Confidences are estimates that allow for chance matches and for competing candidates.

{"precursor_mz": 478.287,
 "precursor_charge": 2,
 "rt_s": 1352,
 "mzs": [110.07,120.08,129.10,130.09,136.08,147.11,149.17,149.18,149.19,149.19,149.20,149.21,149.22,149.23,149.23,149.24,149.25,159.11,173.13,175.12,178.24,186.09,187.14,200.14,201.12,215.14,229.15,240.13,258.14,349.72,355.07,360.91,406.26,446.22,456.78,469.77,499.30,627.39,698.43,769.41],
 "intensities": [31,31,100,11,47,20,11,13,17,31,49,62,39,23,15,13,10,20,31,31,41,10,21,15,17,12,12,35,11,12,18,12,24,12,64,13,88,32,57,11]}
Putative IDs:
#1 [+43.0058]-TLAKPNIR (probable, 85%)
Modifications: carbamylation on the N-terminus; Molecular formula: C41H74N14O12; Monoisotopic mass: 954.5611 Da; Matched intensity: 27%; Bonds covered: 5 of 7; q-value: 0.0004; Protein match: Trifunctional enzyme subunit beta, mitochondrial (HADHB, P55084); Species: Homo sapiens; Measured neutral mass: 954.559 Da
Fragment ions:
y1: 175.12
b2-H2O: 240.13
b2: 258.14
y6²⁺: 349.72
y7²⁺: 406.26
parent-NH3²⁺: 469.77
y4: 499.30
y5: 627.39
y6: 698.43

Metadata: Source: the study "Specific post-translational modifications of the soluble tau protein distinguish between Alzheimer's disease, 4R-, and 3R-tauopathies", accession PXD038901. This one is from Homo sapiens. The sample: material: post mortem brain cortex. Enzymatic digestion was performed using trypsin. The fragmentation method was HCD, and the measurements were made on Orbitrap Fusion Lumos.